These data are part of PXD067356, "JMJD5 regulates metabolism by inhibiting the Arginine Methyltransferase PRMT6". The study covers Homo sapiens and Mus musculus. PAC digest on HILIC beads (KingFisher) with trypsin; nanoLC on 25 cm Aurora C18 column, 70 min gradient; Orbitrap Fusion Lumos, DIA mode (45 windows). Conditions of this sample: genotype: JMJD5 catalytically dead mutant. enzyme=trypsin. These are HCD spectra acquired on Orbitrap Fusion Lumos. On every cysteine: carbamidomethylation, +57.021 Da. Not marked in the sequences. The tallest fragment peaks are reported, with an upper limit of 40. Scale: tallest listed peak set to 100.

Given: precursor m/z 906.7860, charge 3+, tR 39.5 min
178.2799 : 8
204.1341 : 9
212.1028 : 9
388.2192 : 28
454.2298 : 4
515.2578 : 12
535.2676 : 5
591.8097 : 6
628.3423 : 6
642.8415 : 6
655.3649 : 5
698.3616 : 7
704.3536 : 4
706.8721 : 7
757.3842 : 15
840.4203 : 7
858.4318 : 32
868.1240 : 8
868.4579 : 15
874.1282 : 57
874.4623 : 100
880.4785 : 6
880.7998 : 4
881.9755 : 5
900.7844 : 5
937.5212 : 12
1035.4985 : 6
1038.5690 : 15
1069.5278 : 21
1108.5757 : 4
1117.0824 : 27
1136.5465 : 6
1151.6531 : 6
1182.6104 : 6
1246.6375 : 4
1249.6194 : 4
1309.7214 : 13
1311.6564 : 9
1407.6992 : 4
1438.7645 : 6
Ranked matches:
* GSRVDIETPNLEGTLTGPRLGS[Phospho]PSGK, fairly high, 85%
* another sequence or form, very low, 15%
Modifications: phosphorylation on S22 | Molecular formula: C111H189N34O43P | Calculated monoisotopic mass: 2717.3385 Da | Error: -0.9 ppm | Share of listed intensity explained: 86% | Bond coverage: 12 of 25 | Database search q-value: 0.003 | Measured neutral mass: 2717.336 Da | Residues whose order the peaks leave open: G1-D5, P9-N10, G13-T14, G17-S22, P23-S24, G25-K26
Peak annotations: {"y2 +GK": 204.13, "y4 +PS": 388.22, "y10": 1035.50, "y11 +T": 1136.55, "y12 +L": 1249.62, "y14 +GT": 1407.70, "y14^2+": 704.35, "b5": 515.26, "b6 +I": 628.34, "b7 +E": 757.38, "b8 +T": 858.43, "b10 +PN": 1069.53, "b10^2+": 535.27, "b11 +L": 1182.61, "b11^2+": 591.81, "b12 +E": 1311.66, "y10-H3PO4": 937.52, "y11-H3PO4": 1038.57, "y12-H3PO4": 1151.65, "y14-H3PO4": 1309.72, "y14-H3PO4^2+": 655.36, "y15-H3PO4": 1438.76, "y18-H3PO4^2+": 881.98, "b8-H2O": 840.42, "b22-H3PO4^2+": 1117.08, "precursor-H3PO4^3+": 874.13, "precursor-H2O^3+": 900.78, "int PN": 212.10, "int PNLE": 454.23, "precursor-H3PO4^3+ 13C": 874.46}